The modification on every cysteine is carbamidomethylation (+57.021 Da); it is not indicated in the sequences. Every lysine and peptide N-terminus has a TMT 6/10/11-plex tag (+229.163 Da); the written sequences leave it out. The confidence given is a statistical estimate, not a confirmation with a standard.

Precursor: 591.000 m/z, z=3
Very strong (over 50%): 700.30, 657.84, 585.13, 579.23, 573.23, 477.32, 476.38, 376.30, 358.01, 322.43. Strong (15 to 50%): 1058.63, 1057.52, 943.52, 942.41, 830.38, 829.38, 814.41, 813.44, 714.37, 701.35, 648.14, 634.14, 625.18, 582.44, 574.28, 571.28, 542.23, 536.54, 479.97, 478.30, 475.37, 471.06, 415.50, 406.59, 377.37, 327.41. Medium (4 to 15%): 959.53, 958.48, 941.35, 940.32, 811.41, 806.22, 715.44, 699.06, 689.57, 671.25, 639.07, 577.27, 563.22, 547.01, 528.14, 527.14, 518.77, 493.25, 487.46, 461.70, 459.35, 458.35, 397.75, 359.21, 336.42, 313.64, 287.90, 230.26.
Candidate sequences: {"EVIEIEDAS[-18.0106]PTK": "90%"}
Theoretical neutral mass: 1769.9817 Da; Cleavages seen: 9 of 11; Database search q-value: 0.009; Organism: Homo sapiens; Observed mass: 1769.978 Da
Peak labels: 376.30 [y1] | 574.28 [y3] | 287.90 [y3++] | 714.37 [y5] | 829.38 [y6] | 415.50 [y6++] | 958.48 [y7] | 479.97 [y7++] | 536.54 [y8++] | 657.84 [y10++] | 458.35 [b2] | 571.28 [b3] | 700.30 [b4] | 813.44 [b5] | 942.41 [b6] | 1057.52 [b7] | 648.14 [b10++] | 811.41 [y6-H2O] | 585.13 [precursor-H2O+++] | 377.37 [y1 M+1] | 701.35 [b4 M+1] | 715.44 [y5 M+1] | 814.41 [b5 M+1] | 830.38 [y6 M+1] | 959.53 [y7 M+1]

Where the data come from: The sample was prepared from Homo sapiens. Experimental condition: strain: HEK293T; material: cells; extract: phosphopeptide enrichment (Fe-NTA); fraction: 3. The peptides result from digestion with trypsin. Mass spectrometer: Orbitrap Fusion Lumos. Fragmentation method: CID. Expect fragment mass errors of up to 0.5 m/z.